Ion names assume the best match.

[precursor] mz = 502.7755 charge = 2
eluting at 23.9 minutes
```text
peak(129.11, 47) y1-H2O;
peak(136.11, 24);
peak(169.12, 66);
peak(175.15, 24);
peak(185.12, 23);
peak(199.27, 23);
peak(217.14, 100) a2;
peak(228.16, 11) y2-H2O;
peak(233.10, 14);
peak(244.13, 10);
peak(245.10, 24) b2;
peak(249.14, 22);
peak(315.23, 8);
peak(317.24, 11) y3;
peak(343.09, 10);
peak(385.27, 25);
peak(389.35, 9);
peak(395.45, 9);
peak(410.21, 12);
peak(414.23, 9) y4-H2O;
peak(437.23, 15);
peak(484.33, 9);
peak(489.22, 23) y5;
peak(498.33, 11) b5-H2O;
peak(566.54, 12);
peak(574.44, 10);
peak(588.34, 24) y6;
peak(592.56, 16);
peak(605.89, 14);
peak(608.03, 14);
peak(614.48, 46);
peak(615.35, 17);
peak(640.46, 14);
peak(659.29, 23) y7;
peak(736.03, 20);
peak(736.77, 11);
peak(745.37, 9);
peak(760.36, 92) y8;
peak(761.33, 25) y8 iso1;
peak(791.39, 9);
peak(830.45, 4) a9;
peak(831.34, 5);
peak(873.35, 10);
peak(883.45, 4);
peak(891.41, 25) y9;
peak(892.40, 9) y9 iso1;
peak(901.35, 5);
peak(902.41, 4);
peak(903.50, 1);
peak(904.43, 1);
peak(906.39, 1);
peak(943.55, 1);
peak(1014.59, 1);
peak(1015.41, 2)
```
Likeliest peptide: IMTAVGDAVK
Confidence in the match: high, 95%
Alternatives: none close
Mods: none
Molecular formula: C43H77N11O14S
Explained intensity: 45%
Bonds covered: 6 of 9

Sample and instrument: The sample was digested using trypsin. Acquisition: HCD on Orbitrap Fusion. Fragment m/z values are accurate only to about 0.5.